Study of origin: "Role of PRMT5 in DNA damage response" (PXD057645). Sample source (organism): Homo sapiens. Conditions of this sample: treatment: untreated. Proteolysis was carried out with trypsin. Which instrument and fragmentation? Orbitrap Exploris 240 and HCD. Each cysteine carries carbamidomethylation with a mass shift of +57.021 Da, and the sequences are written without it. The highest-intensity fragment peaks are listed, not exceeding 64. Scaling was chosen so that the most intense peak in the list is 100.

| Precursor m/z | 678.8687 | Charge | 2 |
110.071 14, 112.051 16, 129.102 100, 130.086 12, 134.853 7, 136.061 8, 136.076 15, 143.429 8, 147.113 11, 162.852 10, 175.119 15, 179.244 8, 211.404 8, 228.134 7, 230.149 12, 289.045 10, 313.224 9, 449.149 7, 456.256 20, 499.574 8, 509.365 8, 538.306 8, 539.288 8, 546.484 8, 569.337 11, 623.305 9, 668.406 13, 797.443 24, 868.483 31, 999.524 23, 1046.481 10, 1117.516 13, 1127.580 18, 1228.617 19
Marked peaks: 175.119 = y1, 230.149 = b2, 456.256 = y4, 569.337 = y5, 668.406 = y6, 797.443 = y7, 868.483 = y8, 999.524 = y9, 1127.580 = y10, 1228.617 = y11
First choice: KTQMAEVLPSPR
ID confidence: 0.99
Formula: C58H101N17O18S
Calculated monoisotopic mass: 1355.7231 Da
Mass error: -0.2 ppm
Share of listed intensity explained: 37%
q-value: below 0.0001
Protein match: DNA topoisomerase 2-alpha (TOP2A, P11388)
Organism: Homo sapiens
Precursor neutral mass: 1355.723 Da
Order not fixed by the main ion series: P9-P11